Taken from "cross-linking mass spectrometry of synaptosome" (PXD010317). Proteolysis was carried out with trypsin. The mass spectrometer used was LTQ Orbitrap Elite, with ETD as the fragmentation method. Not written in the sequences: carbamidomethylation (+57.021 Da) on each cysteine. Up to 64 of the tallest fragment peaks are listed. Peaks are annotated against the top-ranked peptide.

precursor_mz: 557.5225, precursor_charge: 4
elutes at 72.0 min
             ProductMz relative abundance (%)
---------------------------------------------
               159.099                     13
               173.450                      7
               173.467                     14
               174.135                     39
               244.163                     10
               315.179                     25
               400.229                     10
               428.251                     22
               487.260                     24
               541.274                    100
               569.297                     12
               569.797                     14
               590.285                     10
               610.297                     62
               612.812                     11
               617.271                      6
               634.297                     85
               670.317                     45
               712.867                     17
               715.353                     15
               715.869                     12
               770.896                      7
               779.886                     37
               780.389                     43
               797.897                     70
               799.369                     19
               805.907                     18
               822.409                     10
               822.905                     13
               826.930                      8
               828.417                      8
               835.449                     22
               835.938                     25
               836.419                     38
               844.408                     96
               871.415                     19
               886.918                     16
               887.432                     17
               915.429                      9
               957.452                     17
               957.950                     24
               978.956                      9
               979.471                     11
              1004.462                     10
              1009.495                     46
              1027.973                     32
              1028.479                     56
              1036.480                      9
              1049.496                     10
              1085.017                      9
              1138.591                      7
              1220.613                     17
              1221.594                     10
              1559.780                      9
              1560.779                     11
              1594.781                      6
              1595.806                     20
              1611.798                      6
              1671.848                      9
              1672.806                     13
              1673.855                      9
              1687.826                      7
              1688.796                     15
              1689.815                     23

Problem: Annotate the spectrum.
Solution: 244.163 [y2 +PK], 428.251 [y4 +PS], 315.179 [z3 +SPK], 541.274 [z5 +EP], 670.317 [z6 +E], 1009.495 [z9 +LPE], 569.297 [z10^2+ +K], 612.812 [z11^2+ +S], 1594.781 [z14 +WPS], 797.897 [z14^2+], 871.415 [z15^2+ +M[+15.9949]], 1027.973 [z18^2+ +EPS], 174.135 [c1 +R], 400.229 [c3 +EP], 487.260 [c4 +S], 634.297 [c5 +M[+15.9949]], 1004.462 [c8 +WPS], 610.297 [c10^2+ +SK], 779.886 [c13^2+ +LPE], 1687.826 [c14 +E], 844.408 [c14^2+], 957.452 [c16^2+ +EP], 1049.496 [c18^2+ +SP], 1138.591 [z10+H], 569.797 [z10^2+ isotope], 780.389 [c13^2+ isotope], 957.950 [c16^2+ isotope], 1028.479 [z18^2+ isotope]

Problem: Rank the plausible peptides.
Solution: {"REPSM[+15.9949]WPSSKLPEEEPSPK": "confident"}